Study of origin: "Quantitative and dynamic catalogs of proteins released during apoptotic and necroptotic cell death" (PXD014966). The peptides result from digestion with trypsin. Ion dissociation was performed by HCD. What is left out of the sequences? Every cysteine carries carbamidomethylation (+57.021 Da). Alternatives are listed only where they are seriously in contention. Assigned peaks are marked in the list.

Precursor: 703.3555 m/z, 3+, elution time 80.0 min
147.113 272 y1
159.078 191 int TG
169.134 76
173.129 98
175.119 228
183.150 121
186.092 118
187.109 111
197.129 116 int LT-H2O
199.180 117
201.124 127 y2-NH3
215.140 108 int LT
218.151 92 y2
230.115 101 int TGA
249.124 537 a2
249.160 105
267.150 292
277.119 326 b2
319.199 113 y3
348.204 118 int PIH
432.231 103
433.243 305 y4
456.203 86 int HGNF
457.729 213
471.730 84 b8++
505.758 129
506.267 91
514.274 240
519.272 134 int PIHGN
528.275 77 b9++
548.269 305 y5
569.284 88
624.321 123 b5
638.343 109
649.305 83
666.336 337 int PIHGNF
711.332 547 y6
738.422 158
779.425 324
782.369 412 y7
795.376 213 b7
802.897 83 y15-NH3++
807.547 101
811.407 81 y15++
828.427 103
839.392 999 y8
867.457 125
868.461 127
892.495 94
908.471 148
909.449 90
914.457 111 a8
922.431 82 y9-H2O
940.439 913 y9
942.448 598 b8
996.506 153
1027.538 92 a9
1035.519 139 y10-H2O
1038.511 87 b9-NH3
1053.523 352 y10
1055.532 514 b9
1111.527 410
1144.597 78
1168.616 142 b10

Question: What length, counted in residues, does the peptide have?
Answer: 19 residues long.

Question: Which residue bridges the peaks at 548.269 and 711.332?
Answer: The step is 163.063; tyrosine (Y) has residue mass 163.063 and matches it.

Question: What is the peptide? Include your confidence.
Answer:
1. FEPIHGNFLLTGAYDNTAK, probability 0.99

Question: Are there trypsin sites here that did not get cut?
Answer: Missed sites: 0.

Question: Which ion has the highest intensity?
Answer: The annotation at m/z 839.392 is y8, which stands for the last 8 residues (GAYDNTAK), charge 1+.

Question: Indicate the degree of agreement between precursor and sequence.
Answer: Using the theoretical m/z of 703.3531, one obtains an error of +3.4 ppm.